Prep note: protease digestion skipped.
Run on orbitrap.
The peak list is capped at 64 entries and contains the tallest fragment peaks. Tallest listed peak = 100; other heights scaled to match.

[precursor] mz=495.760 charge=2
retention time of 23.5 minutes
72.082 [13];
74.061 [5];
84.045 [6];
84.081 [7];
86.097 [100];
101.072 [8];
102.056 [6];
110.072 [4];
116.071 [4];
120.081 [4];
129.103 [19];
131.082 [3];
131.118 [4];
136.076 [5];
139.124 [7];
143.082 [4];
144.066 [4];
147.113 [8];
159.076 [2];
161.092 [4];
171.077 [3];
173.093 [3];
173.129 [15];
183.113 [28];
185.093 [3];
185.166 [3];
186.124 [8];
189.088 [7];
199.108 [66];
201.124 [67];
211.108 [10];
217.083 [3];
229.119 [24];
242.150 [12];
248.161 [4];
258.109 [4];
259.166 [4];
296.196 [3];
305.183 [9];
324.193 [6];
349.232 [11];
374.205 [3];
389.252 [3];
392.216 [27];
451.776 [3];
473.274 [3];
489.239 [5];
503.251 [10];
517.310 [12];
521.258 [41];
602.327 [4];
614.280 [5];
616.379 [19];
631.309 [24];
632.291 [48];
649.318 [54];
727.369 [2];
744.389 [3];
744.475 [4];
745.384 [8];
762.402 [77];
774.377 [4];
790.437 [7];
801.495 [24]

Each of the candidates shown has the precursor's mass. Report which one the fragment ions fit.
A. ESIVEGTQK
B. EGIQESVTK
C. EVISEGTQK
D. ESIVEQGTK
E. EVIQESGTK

E fits best. In terms of matched b and y ions, the counts are 2 for A, 2 for B, 4 for C, 4 for D and 8 for E.

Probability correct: 99%
Assigned peaks:
- Imm-L/I, 86.097
- y7, 762.402
- a2, 201.124
- y6, 649.318
- y6-17, 632.291
- y5, 521.258
- y4, 392.216
- y6-18, 631.309
- b2, 229.119
- y1-18, 129.103
- Imm-V, 72.082
- IQ internal, 242.150
- b2-18, 211.108
- y5-18, 503.251
- y3, 305.183
- Imm-Q, 101.072
- y1, 147.113
- ES-28 internal, 189.088
- Imm-K-17, 84.081
- a1, 102.056
- b3-18, 324.193
- Imm-E-18, 84.045
- Imm-T, 74.061
- QE internal, 258.109
- y2, 248.161
- y4-18, 374.205
- y7-18, 744.389
- ES internal, 217.083
- GT-28 internal, 131.082
- GT internal, 159.076